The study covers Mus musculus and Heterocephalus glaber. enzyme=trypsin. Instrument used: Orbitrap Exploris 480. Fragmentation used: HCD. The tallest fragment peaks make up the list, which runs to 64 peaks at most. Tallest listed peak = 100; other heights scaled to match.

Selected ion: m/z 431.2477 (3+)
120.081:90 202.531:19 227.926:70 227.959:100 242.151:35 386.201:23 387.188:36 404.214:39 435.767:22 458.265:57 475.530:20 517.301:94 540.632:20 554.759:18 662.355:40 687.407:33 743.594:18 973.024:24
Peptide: KLSEFGLIQEK
How sure: 0.99
Modified residues: none
Elemental formula: C59H98N14O18
Monoisotopic mass: 1290.7184 Da
Mass error: +2.3 ppm
Share of listed intensity explained: 56%
Measured neutral mass: 1290.721 Da
Interpreted peaks:
immonium F: 120.08
internal IQ: 242.15
y(3)-NH3: 387.19
y(3): 404.21
b(4): 458.27
y(4): 517.30
b(6): 662.36
y(6): 687.41